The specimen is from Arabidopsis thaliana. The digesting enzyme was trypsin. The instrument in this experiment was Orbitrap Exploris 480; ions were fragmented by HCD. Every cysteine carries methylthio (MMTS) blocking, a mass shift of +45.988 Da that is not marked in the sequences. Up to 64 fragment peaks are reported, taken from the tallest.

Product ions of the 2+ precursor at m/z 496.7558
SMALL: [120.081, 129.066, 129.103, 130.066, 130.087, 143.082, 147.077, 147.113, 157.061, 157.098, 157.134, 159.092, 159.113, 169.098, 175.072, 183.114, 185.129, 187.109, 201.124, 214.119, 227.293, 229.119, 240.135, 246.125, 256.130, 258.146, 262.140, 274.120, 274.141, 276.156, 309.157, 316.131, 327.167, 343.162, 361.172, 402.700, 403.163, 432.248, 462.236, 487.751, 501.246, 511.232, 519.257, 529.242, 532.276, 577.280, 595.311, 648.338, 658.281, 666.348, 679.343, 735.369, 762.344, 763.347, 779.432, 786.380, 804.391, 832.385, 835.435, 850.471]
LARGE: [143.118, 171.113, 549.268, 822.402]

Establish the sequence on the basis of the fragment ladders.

Taking the precursor at m/z 496.7558 with its charge of 2+, we get a neutral mass of 991.497 Da.

y-ion ladder, read starting at the C-terminus, from H2O plus a proton (19.018):
y1 147.113: +128.095 = K
y2 276.156: +129.043 = E
y3 462.236: +186.080 = W
y4 549.268: +87.032 = S
y5 648.338: +99.070 = V
y6 735.369: +87.031 = S
y7 822.402: +87.033 = S
Intact peptide (MH+) less the final y ion: 170.10 = possibly A + V, or G + L/I

With a proton (1.007) as the starting point, the b ladder from the N-terminus reads:
b2 171.113: +170.106 = possibly A + V, or G + L/I
b3 258.146: +87.033 = S

Result: <gap 170.106>SSVSWEK, incomplete where a mass is shown.

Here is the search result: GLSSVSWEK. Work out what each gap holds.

Gap 170.106 -> GL (170.106)
Peptide mass: 991.497 Da (calculated).

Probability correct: 99%
Labelled peaks: 129.10 y1-H2O, 130.09 y1-NH3, 143.12 a2, 147.08 int SS-CO, 147.11 y1, 157.06 int SS-H2O, 159.09 W immonium, 159.11 int SV-CO, 169.10 int SV-H2O, 171.11 b2, 175.07 int SS, 183.11 int LS-H2O, 187.11 int SV, 201.12 int LS, 240.14 b3-H2O, 246.13 int SW-CO, 256.13 int SSV-H2O, 258.15 b3, 274.12 int SW, 274.14 int SSV, 276.16 y2, 316.13 int WE, 327.17 b4-H2O, 361.17 int SSVS, 402.70 y7-H2O++, 403.16 int SWE, 462.24 y3, 487.75 parent-H2O++, 549.27 y4, 648.34 y5, 735.37 y6, 804.39 y7-H2O, 822.40 y7